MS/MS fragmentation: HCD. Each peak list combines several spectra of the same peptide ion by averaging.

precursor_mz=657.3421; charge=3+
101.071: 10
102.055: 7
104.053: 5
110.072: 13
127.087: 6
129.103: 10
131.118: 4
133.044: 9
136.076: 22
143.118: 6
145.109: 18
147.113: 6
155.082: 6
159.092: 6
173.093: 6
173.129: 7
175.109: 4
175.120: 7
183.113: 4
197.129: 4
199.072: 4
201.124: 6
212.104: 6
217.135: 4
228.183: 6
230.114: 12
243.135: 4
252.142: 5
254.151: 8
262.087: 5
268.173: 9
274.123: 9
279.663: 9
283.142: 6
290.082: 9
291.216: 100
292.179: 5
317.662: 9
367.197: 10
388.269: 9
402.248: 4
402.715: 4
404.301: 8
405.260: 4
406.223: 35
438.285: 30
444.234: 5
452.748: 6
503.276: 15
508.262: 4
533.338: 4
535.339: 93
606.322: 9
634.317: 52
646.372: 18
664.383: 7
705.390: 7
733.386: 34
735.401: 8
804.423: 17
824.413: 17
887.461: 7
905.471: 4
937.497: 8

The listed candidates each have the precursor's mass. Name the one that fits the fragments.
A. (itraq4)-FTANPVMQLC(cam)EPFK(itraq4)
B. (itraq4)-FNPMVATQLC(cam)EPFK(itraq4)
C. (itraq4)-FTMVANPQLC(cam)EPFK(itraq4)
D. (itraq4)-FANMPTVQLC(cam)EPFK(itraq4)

B, (itraq4)-FNPMVATQLC(cam)EPFK(itraq4). The counts of b and y ions that match are 9 for A, 14 for B, 9 for C and 10 for D.

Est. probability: 99%
Peak identities: 101.071 imm Q, 102.055 imm E, 104.053 imm M, 133.044 imm C(cam), 145.109 tag ion, 155.082 int(AT-H2O), 173.093 int(AT), 212.104 int(NP), 230.114 int(TQ), 262.087 int(C(cam)E-CO), 268.173 y3++, 274.123 int(LC(cam)), 290.082 int(C(cam)E), 291.216 y1, 292.179 b1, 406.223 b2, 438.285 y2, 503.276 b3, 535.339 y3, 606.322 a4, 634.317 b4, 646.372 y4-H2O, 664.383 y4, 705.390 a5, 733.386 b5, 804.423 b6, 824.413 y5, 887.461 b7-H2O, 905.471 b7, 937.497 y6